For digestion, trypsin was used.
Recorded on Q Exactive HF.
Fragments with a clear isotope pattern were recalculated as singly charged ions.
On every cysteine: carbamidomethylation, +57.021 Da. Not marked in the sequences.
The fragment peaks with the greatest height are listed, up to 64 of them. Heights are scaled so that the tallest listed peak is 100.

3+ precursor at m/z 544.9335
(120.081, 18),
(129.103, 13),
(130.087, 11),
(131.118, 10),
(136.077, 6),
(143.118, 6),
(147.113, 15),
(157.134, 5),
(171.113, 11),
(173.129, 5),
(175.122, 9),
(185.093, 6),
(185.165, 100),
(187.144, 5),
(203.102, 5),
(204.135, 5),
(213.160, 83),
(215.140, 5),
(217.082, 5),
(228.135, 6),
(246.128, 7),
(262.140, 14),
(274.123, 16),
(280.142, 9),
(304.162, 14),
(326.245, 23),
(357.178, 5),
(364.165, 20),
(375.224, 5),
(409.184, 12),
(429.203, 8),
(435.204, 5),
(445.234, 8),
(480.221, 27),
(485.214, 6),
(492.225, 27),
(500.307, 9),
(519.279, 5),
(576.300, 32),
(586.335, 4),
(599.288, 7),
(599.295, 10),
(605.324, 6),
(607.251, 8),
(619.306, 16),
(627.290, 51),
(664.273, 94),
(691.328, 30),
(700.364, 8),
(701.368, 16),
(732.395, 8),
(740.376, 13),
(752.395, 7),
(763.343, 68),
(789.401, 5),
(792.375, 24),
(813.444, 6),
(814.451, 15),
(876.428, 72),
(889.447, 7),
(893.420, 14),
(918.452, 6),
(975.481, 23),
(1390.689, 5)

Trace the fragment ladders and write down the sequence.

The 3+ precursor at m/z 544.9335 corresponds to a neutral mass of 1631.779 Da.

Beginning at water plus a proton (19.018), read the y ions from the C-terminus:
y1 147.113: +128.095 = K
y2 262.140: +115.027 = D
y3 375.224: +113.084 = L/I
y5 519.279: +144.055 = perhaps G + S (order unknown)
y6 576.300: +57.021 = G
y7 691.328: +115.028 = D
y8 792.375: +101.047 = T
y9 893.420: +101.045 = T
The last y ion falls 739.37 short of MH+, which corresponds to an open gap

With a proton (1.007) as the starting point, the b ladder from the N-terminus reads:
b ion 280.142: +279.135 = an open gap
b ion 409.184: +129.042 = E
b ion 480.221: +71.037 = A
b ion 627.290: +147.069 = F
b ion 740.376: +113.086 = L/I

So far the sequence reads (279.135 Da)EAFLTTDG(144.055 Da)LDK, with masses in place of the unread parts. Any L could be I.

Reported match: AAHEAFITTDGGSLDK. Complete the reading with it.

AAH weighs 279.133, for the gap of 279.135.
GS weighs 144.053, for the gap of 144.055.
The peptide's calculated mass is 1631.779 Da.

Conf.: 0.99
Fragment assignments: 147.113 -> y1, 262.140 -> y2, 375.224 -> y3, 519.279 -> y5, 576.300 -> y6, 691.328 -> y7, 792.375 -> y8, 893.420 -> y9, 280.142 -> b3, 409.184 -> b4, 480.221 -> b5, 627.290 -> b6, 740.376 -> b7, 129.103 -> y1-H2O, 130.087 -> y1-NH3, 445.234 -> y4-NH3, 599.295 -> a6, 485.214 -> internal-HEAF, 120.081 -> imm(F)